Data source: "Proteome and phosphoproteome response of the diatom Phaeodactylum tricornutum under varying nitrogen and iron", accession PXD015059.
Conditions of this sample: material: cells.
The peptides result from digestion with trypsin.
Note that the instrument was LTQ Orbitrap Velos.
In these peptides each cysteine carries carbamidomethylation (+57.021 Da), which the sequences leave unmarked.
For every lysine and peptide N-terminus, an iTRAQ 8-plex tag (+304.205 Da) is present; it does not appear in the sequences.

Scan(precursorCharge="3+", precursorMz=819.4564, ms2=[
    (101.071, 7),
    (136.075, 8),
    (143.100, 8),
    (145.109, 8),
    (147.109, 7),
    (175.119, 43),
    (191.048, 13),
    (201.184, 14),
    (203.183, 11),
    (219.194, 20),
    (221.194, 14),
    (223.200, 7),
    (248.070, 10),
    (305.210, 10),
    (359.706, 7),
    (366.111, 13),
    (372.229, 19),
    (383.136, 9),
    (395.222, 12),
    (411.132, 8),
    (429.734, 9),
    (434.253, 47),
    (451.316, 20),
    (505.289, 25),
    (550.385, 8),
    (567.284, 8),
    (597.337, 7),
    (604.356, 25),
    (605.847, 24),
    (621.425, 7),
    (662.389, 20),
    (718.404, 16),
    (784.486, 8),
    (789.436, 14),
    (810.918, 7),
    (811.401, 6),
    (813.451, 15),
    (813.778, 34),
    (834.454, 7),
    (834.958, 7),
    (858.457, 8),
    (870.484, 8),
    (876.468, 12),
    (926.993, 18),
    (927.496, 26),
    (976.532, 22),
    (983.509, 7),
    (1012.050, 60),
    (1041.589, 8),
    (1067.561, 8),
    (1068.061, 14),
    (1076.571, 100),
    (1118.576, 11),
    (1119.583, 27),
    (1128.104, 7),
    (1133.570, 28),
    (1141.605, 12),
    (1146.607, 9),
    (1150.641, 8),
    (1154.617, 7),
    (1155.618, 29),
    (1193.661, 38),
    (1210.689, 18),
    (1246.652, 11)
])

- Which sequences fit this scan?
  EAVNASQELPLQEGLRLER (almost certain, 99%)

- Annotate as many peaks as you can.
  101.071 [imm. Q], 175.119 [y1], 305.210 [whole tag], 372.229 [y6^2], 434.253 [b1], 505.289 [b2], 597.337 [y10-NH3^2], 604.356 [b3], 605.847 [y10^2], 662.389 [y11^2], 718.404 [b4], 789.436 [b5], 813.451 [prec-H2O^3], 813.778 [prec-NH3^3], 834.454 [y14^2], 834.958 [y14^2 13C], 858.457 [b6-H2O], 876.468 [b6], 926.993 [y16^2], 927.496 [y16^2 13C], 976.532 [y17^2], 1012.050 [y18^2], 1133.570 [b8], 1141.605 [b18^2], 1193.661 [y10-NH3], 1210.689 [y10], 1246.652 [b9]

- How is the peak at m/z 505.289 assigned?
  m/z 505.289 represents b2, namely the first 2 residues (EA), charge 1+.